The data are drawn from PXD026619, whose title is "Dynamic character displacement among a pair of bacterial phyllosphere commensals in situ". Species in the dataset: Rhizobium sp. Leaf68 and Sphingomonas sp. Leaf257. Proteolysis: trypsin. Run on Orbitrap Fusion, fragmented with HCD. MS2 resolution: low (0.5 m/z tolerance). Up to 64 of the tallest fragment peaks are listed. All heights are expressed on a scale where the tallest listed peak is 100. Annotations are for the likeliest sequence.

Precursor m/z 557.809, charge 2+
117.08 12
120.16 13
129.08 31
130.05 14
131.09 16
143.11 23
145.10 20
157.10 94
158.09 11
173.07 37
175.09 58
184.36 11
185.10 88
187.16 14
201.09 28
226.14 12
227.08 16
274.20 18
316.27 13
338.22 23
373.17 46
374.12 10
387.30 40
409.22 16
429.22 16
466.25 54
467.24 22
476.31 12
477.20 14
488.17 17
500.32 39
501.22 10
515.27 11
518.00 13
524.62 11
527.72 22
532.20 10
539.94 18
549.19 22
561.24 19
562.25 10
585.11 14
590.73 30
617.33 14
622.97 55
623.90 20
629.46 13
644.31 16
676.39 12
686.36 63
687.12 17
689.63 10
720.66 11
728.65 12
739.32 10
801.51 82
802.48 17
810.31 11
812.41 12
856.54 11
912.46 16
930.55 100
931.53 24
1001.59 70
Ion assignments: 157.10 = a2; 175.09 = y1; 185.10 = b2; 274.20 = y2; 387.30 = y3; 429.22 = b4; 500.32 = y4; 501.22 = y4 iso1; 629.46 = y5; 686.36 = y6; 801.51 = y7; 802.48 = y7 iso1; 912.46 = y8-H2O or a9; 930.55 = y8; 931.53 = y8 iso1; 1001.59 = y9
ID: IAEDGEILVR
Probability: 0.99
Chemical formula: C48H83N13O17
Theoretical neutral mass: 1113.6030 Da
Bonds covered: 9 of 9
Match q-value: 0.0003
Precursor neutral mass: 1113.603 Da